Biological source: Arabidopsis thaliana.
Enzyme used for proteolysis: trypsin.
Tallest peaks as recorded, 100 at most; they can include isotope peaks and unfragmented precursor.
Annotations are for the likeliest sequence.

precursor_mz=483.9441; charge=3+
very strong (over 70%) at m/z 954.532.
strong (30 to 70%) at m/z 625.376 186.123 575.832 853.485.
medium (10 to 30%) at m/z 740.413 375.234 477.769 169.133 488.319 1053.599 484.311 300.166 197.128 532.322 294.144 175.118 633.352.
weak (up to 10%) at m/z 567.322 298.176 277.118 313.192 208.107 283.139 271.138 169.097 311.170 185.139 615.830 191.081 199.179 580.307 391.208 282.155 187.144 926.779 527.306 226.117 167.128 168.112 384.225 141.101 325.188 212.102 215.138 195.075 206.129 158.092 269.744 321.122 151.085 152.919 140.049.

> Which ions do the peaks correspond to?
y1-NH3 158.092; b2-H2O 168.112; b2-NH3 169.097; int PV-CO 169.133; y1 175.118; b2 186.123; int TL-CO 187.144; int PV 197.128; int NP 212.102; int TL 215.138; b3-H2O 282.155; b3-NH3 283.139; int PVT 298.176; b3 300.166; int NPV 311.170; y5²⁺ 313.192; y3 375.234; y10³⁺ 384.225; y8²⁺ 477.769; y4 488.319; y9²⁺ 527.306; y10-NH3²⁺ 567.322; y10²⁺ 575.832; b6-NH3 580.307; y5 625.376; y7 853.485; y8 954.532; y9 1053.599

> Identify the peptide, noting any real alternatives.
1) GKNPVTLDHLSLR, 0.99